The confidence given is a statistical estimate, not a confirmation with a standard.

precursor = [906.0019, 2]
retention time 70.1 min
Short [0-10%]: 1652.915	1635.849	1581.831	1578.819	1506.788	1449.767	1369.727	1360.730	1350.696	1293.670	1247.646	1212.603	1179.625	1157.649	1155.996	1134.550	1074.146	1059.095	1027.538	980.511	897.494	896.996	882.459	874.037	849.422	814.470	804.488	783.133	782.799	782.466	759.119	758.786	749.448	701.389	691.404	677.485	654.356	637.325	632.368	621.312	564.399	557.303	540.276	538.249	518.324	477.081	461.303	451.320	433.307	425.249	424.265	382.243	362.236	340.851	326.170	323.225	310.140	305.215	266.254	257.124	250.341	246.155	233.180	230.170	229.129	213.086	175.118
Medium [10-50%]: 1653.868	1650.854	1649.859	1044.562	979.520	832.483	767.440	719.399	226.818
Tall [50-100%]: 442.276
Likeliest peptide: [TMTpro]-GVGNSIPDIPDPVAR
Confidence in the match: confident
Next best: none in contention
Modifications: a TMTpro tag on the N-terminus
Calculated monoisotopic mass: 1809.9910 Da
Mass error: -0.9 ppm
Bond coverage: 13 of 14
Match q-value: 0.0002
Neutral mass: 1809.989 Da
Order not shown by the fragments: P12-V13
Peak annotations: 175.12: y1; 213.09: internal PD; 229.13: y2-NH3; 246.16: y2; 305.22: tag ion; 310.14: internal PDP; 326.17: internal IPD; 362.24: b1; 424.27: y4-H2O; 425.25: y4-NH3; 433.31: a2; 442.28: y4; 461.30: b2; 518.32: b3; 538.25: internal PDIPD; 540.28: y5-NH3; 557.30: y5; 632.37: b4; 637.33: y6-NH3; 654.36: y6; 691.40: a5; 701.39: b5-H2O; 719.40: b5; 767.44: y7; 804.49: a6; 814.47: b6-H2O; 832.48: b6; 882.46: y8; 897.00: precursor-H2O++; 897.49: precursor-NH3++; 979.52: y9; 1027.54: b8-NH3; 1044.56: b8; 1157.65: b9; 1179.63: y11; 1293.67: y12; 1350.70: y13; 1369.73: b11; 1449.77: y14

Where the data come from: The sample was digested using trypsin. Data acquired on Orbitrap Fusion Lumos.